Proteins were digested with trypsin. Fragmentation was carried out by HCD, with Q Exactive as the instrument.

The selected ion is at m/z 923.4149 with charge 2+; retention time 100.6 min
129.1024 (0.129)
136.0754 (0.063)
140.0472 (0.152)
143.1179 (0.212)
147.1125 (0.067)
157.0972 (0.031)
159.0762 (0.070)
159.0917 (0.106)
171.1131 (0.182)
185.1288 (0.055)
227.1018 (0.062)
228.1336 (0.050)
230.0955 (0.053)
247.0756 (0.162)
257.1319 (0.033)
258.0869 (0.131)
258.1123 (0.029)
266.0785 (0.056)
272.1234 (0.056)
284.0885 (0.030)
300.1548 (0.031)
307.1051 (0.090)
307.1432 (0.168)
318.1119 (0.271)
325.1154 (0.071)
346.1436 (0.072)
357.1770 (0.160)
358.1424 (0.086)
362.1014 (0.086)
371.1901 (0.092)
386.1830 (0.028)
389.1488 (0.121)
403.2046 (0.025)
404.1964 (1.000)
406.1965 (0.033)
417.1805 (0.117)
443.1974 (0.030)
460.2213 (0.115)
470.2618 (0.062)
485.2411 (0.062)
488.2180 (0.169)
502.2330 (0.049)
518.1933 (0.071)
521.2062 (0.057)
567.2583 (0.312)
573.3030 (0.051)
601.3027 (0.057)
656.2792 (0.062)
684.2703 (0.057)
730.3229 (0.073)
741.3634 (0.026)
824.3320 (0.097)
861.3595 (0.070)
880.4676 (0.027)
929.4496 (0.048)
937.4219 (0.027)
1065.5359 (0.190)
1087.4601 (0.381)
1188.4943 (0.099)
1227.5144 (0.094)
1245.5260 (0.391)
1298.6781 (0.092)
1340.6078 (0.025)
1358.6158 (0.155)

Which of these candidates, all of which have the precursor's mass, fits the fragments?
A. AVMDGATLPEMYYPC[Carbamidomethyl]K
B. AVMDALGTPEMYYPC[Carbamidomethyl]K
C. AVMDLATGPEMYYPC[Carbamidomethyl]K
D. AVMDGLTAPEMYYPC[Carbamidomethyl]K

B
b and y ions matched in the spectrum: 9 for A, 13 for B, 11 for C and 9 for D.

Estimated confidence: 0.99
Peak assignments: 147.1125 y1, 307.1432 y2, 404.1964 y3, 567.2583 y4, 730.3229 y5, 861.3595 y6, 1087.4601 y8, 1245.5260 y10, 1358.6158 y11, 171.1131 b2, 417.1805 b4, 488.2180 b5, 601.3027 b6, 129.1024 y1-18, 386.1830 y3-18, 1227.5144 y10-18, 1340.6078 y11-18, 741.3634 b8-18, 143.1179 a2, 460.2213 a5, 573.3030 a6, 159.0762 GT internal, 185.1288 AL internal, 227.1018 PE internal, 247.0756 MD internal, 300.1548 DAL internal, 318.1119 MDA internal, 346.1436 VMD internal, 357.1770 DALG internal, 358.1424 PEM internal, 521.2062 PEMY internal, 684.2703 PEMYY internal, 136.0754 Imm-Y